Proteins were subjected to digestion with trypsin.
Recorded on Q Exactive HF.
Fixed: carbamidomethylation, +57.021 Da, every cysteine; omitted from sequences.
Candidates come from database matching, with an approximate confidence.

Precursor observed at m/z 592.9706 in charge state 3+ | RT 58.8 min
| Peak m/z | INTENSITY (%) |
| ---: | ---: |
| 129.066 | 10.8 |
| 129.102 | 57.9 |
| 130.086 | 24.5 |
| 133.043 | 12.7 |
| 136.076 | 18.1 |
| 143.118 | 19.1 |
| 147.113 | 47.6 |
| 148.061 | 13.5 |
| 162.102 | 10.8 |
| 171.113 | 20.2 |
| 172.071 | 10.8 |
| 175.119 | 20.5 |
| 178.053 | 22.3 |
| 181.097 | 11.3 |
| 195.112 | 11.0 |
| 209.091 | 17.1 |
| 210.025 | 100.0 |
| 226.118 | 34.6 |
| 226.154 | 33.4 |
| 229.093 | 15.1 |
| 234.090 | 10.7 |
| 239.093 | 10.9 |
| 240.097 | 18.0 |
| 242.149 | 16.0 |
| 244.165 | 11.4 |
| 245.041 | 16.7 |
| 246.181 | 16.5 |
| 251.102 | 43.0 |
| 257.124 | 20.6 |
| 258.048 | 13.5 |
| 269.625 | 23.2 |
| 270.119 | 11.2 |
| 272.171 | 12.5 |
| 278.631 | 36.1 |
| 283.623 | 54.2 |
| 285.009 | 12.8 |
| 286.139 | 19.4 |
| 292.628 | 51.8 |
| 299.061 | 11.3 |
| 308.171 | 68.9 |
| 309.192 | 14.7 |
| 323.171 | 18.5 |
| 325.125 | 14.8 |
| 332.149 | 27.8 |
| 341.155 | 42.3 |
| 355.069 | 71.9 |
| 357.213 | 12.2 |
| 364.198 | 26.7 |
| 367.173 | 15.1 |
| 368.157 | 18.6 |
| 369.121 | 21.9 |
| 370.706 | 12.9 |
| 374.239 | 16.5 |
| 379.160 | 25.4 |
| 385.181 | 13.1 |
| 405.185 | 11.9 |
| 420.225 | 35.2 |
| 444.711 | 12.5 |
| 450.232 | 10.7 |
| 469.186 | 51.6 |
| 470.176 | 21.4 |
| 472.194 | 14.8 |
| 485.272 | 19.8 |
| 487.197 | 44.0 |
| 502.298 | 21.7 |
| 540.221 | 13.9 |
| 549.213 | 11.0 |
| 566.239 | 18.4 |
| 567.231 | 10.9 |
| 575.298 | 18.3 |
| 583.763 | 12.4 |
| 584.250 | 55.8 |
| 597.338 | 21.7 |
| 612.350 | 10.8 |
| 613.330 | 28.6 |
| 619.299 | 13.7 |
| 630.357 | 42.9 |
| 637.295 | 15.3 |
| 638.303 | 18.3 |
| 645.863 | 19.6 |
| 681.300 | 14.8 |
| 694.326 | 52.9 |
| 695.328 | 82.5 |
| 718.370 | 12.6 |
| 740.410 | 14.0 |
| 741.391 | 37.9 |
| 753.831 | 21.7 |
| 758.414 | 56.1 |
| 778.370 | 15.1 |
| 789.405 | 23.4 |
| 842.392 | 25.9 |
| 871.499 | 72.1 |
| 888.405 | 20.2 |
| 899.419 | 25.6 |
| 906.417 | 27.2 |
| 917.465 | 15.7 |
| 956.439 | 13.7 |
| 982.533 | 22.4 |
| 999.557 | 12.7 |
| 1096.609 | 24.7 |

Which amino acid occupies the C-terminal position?
That is lysine (K).

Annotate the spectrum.
871.499 is y7 | 129.102 is y1-H2O | 758.414 is y6 | 584.250 is b5 | 469.186 is b4-H2O | 147.113 is y1 | 487.197 is b4 | 630.357 is y5 | 741.391 is y6-NH3 | 420.225 is PPPQ internal | 226.118 is b2 | 613.330 is y5-NH3 | 906.417 is b8 | 1096.609 is y9 | 130.086 is y1-NH3 | 982.533 is y8-NH3 | 369.121 is b3-NH3 | 597.338 is y10(2+) | 502.298 is y4 | 888.405 is b8-H2O | 485.272 is y4-NH3 | 645.863 is y11(2+) | 323.171 is PPQ internal | 566.239 is b5-H2O | 209.091 is b2-NH3 | 246.181 is y2 | 374.239 is y3 | 681.300 is b6 | 385.181 is QQQ internal | 133.043 is Imm-C(cam) | 999.557 is y8 | 357.213 is y3-NH3

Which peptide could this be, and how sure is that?
#1 QPCTPPPQLQQQQVK (0.90)

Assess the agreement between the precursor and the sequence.
The calculated value is m/z 592.9736, and the resulting error is -5.0 ppm.

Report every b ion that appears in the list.
b2, b4, b5, b6 and b8.

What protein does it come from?
Cornifin-B (SPRR1B, P22528), residues 8 to 22.

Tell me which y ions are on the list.
y1, y2, y3, y4, y5, y6, y7, y8, y9, y10 and y11.